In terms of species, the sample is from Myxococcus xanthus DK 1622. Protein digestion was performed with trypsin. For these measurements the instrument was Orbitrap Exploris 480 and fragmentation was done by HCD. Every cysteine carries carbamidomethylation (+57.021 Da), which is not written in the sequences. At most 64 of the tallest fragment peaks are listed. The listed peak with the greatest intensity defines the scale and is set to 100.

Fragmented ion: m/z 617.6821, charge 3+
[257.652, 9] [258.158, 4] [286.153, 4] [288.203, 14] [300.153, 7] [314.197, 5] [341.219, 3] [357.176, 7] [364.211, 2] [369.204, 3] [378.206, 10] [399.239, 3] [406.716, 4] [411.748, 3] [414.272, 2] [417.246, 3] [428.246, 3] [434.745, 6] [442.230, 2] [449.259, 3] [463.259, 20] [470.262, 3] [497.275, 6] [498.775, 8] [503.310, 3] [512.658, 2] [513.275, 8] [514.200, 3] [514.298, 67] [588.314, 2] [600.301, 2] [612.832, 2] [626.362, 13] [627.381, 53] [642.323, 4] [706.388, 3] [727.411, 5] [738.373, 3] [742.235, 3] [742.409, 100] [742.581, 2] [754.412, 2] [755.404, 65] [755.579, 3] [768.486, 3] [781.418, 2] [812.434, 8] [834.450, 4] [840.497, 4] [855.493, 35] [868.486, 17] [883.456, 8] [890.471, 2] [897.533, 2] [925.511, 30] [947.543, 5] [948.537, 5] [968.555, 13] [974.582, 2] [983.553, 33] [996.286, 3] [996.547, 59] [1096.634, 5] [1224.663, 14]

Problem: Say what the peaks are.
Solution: y2 +LR = 288.203, y3 +E = 417.246, y4 +P = 514.298, y4 2+ = 257.652, y5 +L = 627.381, y5 2+ = 314.197, y6 +D = 742.409, y7 +I = 855.493, y7 2+ = 428.246, y9 +GA = 983.553, y10 +L = 1096.634, b5 = 513.275, b6 +L = 626.362, b7 +E = 755.404, b7 2+ = 378.206, b8 +L = 868.486, b8 2+ = 434.745, b9 +G = 925.511, b9 2+ = 463.259, b10 +A = 996.547, b10 2+ = 498.775, b12 +ID = 1224.663, b12 2+ = 612.832, y3-H2O = 399.239, y4-NH3 = 497.275, y14-NH3 2+ = 754.412, b7-NH3 = 738.373, b7-H2O 2+ = 369.204, a7 = 727.411, a8 = 840.497, a10 = 968.555, internal GEL = 300.153, internal GGEL = 357.176

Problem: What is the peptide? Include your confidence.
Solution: LRGGELELGAIDLPELR
How sure: 0.99
Runners-up: none close

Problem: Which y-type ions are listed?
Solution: y2, y3, y4, y5, y6, y7, y9 and y10.

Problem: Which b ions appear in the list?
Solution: b5, b6, b7, b8, b9, b10 and b12.

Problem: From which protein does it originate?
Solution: WGR domain protein (MXAN_2892, Q1D8C0), residues 278 to 294.

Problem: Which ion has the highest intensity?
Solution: The ion at m/z 742.409 is y6, corresponding to the last 6 residues (DLPELR), charge 1+.